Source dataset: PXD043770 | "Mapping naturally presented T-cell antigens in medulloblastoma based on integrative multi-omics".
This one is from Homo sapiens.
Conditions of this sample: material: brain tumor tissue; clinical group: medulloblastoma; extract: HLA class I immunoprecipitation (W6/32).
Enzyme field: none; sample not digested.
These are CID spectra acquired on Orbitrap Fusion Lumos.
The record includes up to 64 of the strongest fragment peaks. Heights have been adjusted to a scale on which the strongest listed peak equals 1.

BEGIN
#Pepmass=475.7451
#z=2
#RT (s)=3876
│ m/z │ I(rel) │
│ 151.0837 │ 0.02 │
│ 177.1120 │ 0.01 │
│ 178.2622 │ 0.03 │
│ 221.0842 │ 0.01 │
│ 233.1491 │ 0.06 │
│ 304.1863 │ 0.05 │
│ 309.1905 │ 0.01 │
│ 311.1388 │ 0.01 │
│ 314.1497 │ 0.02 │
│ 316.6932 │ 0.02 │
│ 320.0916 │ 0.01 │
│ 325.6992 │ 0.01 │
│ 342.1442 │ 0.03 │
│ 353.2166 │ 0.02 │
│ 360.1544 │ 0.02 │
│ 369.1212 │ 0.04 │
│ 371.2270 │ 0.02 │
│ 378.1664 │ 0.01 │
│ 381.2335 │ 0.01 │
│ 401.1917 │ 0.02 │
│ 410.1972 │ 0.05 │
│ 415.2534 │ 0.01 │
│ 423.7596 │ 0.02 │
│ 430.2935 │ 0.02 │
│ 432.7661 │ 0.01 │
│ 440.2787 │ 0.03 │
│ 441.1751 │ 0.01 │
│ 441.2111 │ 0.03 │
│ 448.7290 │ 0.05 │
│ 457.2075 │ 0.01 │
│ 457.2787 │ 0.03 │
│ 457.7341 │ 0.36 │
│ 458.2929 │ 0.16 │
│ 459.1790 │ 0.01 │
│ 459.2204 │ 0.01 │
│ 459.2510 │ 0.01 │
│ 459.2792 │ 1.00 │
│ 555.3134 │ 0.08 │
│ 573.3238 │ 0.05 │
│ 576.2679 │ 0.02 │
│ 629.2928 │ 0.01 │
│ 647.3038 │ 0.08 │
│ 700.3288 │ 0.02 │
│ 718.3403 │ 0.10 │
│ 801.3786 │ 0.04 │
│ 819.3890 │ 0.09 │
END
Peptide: ETFPTAATL - 99%
Modifications: none
Elemental formula: C43H67N9O15
Mass error: -0.0 ppm
Explained intensity: 23%
Bond coverage: 5 of 8
Organism: Homo sapiens
Precursor neutral mass: 949.476 Da
Order not shown by the fragments: E1-F3, P4-T5
Peak labels: 233.15: y2 | 304.19: y3 | 360.15: b3-H2O | 378.17: b3 | 457.21: b4-H2O | 555.31: y6-H2O | 573.32: y6 | 576.27: b5 | 629.29: b6-H2O | 647.30: b6 | 700.33: b7-H2O | 718.34: b7 | 801.38: b8-H2O | 819.39: b8